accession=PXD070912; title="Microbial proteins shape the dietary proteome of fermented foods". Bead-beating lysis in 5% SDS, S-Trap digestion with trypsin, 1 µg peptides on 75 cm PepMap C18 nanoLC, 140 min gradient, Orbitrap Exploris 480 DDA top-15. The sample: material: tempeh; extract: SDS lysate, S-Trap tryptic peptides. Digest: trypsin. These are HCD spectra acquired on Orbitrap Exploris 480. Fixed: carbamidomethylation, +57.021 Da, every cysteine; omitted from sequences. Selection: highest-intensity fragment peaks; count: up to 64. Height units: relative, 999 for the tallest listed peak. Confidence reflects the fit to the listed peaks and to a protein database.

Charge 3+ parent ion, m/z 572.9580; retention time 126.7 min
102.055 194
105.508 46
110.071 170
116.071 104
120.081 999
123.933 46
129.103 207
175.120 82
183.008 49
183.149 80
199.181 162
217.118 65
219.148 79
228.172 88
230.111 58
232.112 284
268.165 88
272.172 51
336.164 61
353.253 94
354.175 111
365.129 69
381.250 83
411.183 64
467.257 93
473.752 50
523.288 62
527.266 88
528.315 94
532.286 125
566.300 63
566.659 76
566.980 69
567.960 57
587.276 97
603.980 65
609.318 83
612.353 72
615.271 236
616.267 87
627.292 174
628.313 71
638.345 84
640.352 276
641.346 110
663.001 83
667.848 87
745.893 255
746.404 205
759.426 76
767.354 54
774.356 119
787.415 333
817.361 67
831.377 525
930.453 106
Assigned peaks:
217.118  y2 +PT
354.175  y3 +H
467.257  y4 +I
627.292  y5 +C
774.356  y6 +F
831.377  y7 +G
930.453  y8 +V
527.266  b5
640.352  b6 +L
787.415  b7 +F
102.055  y1-18
336.164  y3-18
232.112  a2
612.353  a6
268.165  PIG internal
365.129  GFC internal
381.250  PIGL internal
411.183  CIH internal
528.315  PIGLF internal
110.071  Imm-H
120.081  Imm-F
Assignment: CVPIGLFVGFCIHPT
Confidence: 0.99
PTMs: only the fixed ones | Chemical formula: C80H121N19O19S2 | Mass error: -0.3 ppm | Bonds covered: 9 of 14 | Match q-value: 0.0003 | Measured neutral mass: 1715.852 Da | Termini: one end was not made by the enzyme | Order taken from the database: C1-G5, P14-T15